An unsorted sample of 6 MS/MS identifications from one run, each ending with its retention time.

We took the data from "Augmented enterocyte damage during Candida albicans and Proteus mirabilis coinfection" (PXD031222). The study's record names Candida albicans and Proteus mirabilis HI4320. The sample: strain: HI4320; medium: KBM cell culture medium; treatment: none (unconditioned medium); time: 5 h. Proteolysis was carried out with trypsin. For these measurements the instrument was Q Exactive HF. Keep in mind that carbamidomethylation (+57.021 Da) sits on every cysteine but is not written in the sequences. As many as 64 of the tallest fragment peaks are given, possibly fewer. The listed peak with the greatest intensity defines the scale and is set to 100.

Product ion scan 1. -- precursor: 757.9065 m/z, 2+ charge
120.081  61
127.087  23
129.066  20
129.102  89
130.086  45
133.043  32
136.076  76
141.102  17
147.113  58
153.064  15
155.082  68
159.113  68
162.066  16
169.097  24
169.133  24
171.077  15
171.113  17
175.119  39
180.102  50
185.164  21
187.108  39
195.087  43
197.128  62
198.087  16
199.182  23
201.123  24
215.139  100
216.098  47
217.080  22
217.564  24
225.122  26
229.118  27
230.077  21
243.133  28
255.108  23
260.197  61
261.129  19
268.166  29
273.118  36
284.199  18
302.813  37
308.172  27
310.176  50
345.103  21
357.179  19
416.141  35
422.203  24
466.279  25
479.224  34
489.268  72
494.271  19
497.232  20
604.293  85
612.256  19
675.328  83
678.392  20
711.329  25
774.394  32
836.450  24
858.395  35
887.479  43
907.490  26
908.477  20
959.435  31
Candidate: EINTGILVAN[Deamidated]GGDLK [0.99]
Assigned peaks: 129.102 -> y1-H2O, 130.086 -> y1-NH3, 147.113 -> y1, 215.139 -> a2, 225.122 -> b2-H2O, 230.077 -> internal N[Deamidated]GG, 243.133 -> b2, 255.108 -> internal NTG-H2O, 260.197 -> y2, 273.118 -> internal NTG, 284.199 -> internal GIL, 345.103 -> internal N[Deamidated]GGD, 357.179 -> b3, 489.268 -> y5, 497.232 -> b5-H2O, 604.293 -> y6, 675.328 -> y7, 774.394 -> y8, 887.479 -> y9
RT (min): 95.6

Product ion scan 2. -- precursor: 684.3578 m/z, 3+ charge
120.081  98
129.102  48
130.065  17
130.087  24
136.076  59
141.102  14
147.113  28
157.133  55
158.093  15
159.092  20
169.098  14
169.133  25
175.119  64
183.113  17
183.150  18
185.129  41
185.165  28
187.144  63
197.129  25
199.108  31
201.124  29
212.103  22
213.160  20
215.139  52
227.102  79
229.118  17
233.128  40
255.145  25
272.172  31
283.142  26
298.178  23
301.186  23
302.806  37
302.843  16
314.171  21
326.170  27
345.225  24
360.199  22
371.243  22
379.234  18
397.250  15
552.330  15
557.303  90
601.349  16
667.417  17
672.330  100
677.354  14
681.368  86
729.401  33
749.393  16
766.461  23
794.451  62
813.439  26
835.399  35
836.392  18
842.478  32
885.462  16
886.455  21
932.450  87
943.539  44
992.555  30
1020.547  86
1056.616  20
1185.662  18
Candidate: RQPAVELPEVPYN[Deamidated]GEVPR [0.99]
Assigned peaks: 136.076 -> immonium Y, 158.093 -> y1-NH3, 175.119 -> y1, 255.145 -> y2-NH3, 272.172 -> y2, 326.170 -> internal PEV, 371.243 -> y3, 552.330 -> b5, 557.303 -> y5, 672.330 -> y6, 681.368 -> b6, 766.461 -> a7, 794.451 -> b7, 835.399 -> y7, 932.450 -> y8, 992.555 -> a9, 1020.547 -> b9
RT (min): 98.9

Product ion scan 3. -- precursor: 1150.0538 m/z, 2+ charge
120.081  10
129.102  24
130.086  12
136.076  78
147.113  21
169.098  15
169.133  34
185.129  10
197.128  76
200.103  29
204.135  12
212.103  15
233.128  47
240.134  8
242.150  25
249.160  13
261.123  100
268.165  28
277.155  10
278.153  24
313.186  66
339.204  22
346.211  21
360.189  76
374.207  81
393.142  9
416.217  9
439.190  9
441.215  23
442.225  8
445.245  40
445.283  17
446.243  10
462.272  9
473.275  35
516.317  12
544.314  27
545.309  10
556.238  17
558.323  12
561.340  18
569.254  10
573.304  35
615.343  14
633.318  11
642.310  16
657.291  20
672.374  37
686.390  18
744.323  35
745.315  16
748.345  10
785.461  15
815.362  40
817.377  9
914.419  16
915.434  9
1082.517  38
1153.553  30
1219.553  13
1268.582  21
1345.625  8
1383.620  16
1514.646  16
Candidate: VPYIAQIMN[Deamidated]DAPAVASTDYMK [0.99]
Assigned peaks: 129.102 -> y1-H2O, 130.086 -> y1-NH3, 136.076 -> immonium Y, 147.113 -> y1, 169.098 -> internal AP, 169.133 -> a2, 185.129 -> internal IA, 197.128 -> b2, 200.103 -> internal AQ, 240.134 -> internal APA, 242.150 -> internal QI, 249.160 -> internal YI-CO, 261.123 -> y2-NH3, 268.165 -> internal PAV, 277.155 -> internal YI, 278.153 -> y2, 313.186 -> internal IAQ, 339.204 -> internal APAV, 360.189 -> b3, 374.207 -> internal PYI, 441.215 -> y3, 445.245 -> internal PYIA, 445.283 -> a4, 473.275 -> b4, 516.317 -> a5, 544.314 -> b5, 556.238 -> y4, 573.304 -> internal PYIAQ, 657.291 -> y5, 672.374 -> b6, 686.390 -> internal PYIAQI, 744.323 -> y6, 785.461 -> b7, 815.362 -> y7, 914.419 -> y8, 1082.517 -> y10, 1153.553 -> y11, 1268.582 -> y12, 1383.620 -> y13, 1514.646 -> y14
RT (min): 148.1

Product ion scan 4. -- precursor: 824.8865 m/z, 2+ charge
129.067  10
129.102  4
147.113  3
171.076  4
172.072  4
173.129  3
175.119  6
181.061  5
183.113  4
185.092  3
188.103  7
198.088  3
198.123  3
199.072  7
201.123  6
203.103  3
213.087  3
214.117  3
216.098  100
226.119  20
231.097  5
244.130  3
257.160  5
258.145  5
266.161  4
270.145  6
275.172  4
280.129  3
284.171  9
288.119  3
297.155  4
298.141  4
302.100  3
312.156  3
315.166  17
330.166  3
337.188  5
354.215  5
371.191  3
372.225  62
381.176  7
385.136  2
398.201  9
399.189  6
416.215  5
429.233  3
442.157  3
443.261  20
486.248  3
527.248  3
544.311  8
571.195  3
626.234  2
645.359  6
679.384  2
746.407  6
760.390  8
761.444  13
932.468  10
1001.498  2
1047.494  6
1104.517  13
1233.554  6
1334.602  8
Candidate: TNVTEGN[Deamidated]GETTTAPQK [0.99]
Assigned peaks: 129.102 -> y1-H2O, 147.113 -> y1, 173.129 -> internal VT-CO, 183.113 -> internal VT-H2O, 185.092 -> internal TT-H2O, 188.103 -> a2, 198.088 -> b2-H2O, 198.123 -> internal PQ-CO, 199.072 -> b2-NH3, 201.123 -> internal VT, 203.103 -> internal TT, 213.087 -> internal TE-H2O, 214.117 -> internal NV, 216.098 -> b2, 226.119 -> internal PQ, 231.097 -> internal TE, 257.160 -> y2-H2O, 258.145 -> y2-NH3, 270.145 -> internal TAP, 275.172 -> y2, 288.119 -> internal TEG, 297.155 -> b3-H2O, 298.141 -> b3-NH3, 302.100 -> internal EGN[Deamidated], 312.156 -> internal VTE-H2O, 315.166 -> b3, 330.166 -> internal VTE, 354.215 -> y3-H2O, 371.191 -> internal TTAP, 372.225 -> y3, 398.201 -> b4-H2O, 399.189 -> b4-NH3, 416.215 -> b4, 443.261 -> y4, 527.248 -> b5-H2O, 544.311 -> y5, 645.359 -> y6, 746.407 -> y7, 932.468 -> y9, 1047.494 -> y10, 1104.517 -> y11, 1233.554 -> y12, 1334.602 -> y13
RT (min): 19.3

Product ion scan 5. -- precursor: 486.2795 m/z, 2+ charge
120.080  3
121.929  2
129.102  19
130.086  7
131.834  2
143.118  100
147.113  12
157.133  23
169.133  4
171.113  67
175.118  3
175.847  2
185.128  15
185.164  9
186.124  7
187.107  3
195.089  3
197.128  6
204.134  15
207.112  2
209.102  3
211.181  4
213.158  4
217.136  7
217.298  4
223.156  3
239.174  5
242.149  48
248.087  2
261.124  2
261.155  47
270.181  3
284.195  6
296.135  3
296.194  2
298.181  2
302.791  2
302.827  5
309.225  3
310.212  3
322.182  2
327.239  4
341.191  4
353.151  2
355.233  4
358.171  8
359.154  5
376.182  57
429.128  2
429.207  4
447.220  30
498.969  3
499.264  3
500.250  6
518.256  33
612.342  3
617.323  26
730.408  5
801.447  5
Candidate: GIALVAAN[Deamidated]GGK [0.99]
Assigned peaks: 129.102 -> y1-H2O, 130.086 -> y1-NH3, 143.118 -> a2, 147.113 -> y1, 157.133 -> internal IA-CO, 171.113 -> b2, 185.128 -> internal IA, 185.164 -> internal LV-CO, 186.124 -> y2-H2O, 187.107 -> y2-NH3, 204.134 -> y2, 213.158 -> internal LV, 242.149 -> b3, 261.155 -> y3, 284.195 -> internal ALV, 327.239 -> a4, 355.233 -> b4, 358.171 -> y4-H2O, 359.154 -> y4-NH3, 376.182 -> y4, 447.220 -> y5, 518.256 -> y6, 617.323 -> y7, 730.408 -> y8, 801.447 -> y9
RT (min): 37.2

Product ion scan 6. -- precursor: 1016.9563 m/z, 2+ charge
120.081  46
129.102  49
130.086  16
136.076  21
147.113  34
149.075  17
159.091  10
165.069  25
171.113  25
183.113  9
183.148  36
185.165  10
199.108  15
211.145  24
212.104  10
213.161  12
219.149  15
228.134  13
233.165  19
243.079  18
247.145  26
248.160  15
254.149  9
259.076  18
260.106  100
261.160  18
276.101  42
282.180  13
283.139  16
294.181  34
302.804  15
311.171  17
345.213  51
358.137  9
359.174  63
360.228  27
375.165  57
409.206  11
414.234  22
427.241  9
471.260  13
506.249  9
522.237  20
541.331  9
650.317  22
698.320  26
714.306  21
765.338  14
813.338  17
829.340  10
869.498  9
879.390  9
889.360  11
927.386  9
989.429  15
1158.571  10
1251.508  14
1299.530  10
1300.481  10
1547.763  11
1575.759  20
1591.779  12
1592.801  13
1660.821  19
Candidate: M[Oxidation]QVFLVGGEENN[Deamidated]GTMDFK [0.95]
Assigned peaks: 120.081 -> immonium F, 129.102 -> y1-H2O, 130.086 -> y1-NH3, 147.113 -> y1, 212.104 -> b2-CH4SO, 259.076 -> b2-NH3, 276.101 -> b2, 294.181 -> y2, 311.171 -> b3-CH4SO, 358.137 -> b3-NH3, 360.228 -> internal VFL, 375.165 -> b3, 409.206 -> y3, 522.237 -> b4, 698.320 -> y6, 813.338 -> y7, 879.390 -> y16++, 927.386 -> y8, 1299.530 -> y12
RT (min): 136.2